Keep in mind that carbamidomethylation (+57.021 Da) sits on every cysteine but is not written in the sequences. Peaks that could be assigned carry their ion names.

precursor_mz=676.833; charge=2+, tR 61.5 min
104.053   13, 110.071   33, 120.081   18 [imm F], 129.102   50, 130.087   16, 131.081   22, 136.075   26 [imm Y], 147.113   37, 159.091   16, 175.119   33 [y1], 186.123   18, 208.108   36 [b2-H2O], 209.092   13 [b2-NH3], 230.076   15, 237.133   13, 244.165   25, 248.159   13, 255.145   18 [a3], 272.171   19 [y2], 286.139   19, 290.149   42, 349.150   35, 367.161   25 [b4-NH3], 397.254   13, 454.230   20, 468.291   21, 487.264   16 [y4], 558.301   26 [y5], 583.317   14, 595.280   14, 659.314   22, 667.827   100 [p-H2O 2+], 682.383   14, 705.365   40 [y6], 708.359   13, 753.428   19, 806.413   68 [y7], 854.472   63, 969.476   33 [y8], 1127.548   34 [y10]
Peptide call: QPGTYTFASQPR
Est. probability: 0.99
Mods: none
Calculated monoisotopic mass: 1351.6521 Da
Backbone bonds with an ion: 8 of 11
Protein match: Uncharacterized protein (DPMN_128434, A0A9D4IJY3)
Protein positions: 9-20
Measured neutral mass: 1351.651 Da
Stretches of unproven order: Q1-P2, G3-T4, S9-Q10

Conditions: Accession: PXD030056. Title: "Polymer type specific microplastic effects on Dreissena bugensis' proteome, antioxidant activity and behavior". Species of origin: Dreissena rostriformis bugensis. Sample details: material: digestive gland. Proteins were proteolysed with trypsin. MS/MS acquired on Q Exactive HF-X.